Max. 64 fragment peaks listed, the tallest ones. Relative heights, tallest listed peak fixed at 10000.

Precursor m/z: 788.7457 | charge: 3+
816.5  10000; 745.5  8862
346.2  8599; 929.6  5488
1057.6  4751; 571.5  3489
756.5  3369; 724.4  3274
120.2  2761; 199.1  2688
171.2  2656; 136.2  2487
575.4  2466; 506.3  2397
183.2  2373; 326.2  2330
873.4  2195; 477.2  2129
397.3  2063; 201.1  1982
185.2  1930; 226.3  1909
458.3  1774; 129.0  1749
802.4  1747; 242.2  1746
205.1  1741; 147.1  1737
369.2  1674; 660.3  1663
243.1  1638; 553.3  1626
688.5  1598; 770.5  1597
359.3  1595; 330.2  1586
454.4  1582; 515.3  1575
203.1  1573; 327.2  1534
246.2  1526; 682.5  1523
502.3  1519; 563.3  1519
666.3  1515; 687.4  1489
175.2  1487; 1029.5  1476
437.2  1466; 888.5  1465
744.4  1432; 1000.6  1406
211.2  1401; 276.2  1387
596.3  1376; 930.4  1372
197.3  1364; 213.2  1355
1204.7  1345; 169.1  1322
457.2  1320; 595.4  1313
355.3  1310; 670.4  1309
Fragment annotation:
y1+ +K 147.1
y2+ +V 246.2
y3+ +L 359.3
y5+ +SE 575.4
y6+ +I 688.5
y7+ +G 745.5
y8+ +A 816.5
y9+ +I 929.6
y10+ +A 1000.6
y11+ +G 1057.6
y12+ +M[Oxidation] 1204.7
b2+ +VV 199.1
b3+ +M[Oxidation] 346.2
b4+ +M 477.2
b6+ +PL 687.4
b7+ +D 802.4
b8+ +A 873.4
y6-H2O+ 670.4
b10-H2O+ 1029.5
y9+ isotope 930.4
Hits:
- VVM[Oxidation]MPLDASSLM[Oxidation]GAIAGISELVK | 0.65
- VVMM[Oxidation]PLDASSLM[Oxidation]GAIAGISELVK | 0.30

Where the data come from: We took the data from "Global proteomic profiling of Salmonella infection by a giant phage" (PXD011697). The sample is from Salmonella phage SPN3US. The sample: material: cells; medium: M9CA medium with glucose. Digestion: trypsin. What were the spectra measured on? Orbitrap Fusion Lumos. Fragments were measured at unit resolution, so match them within 0.5 m/z.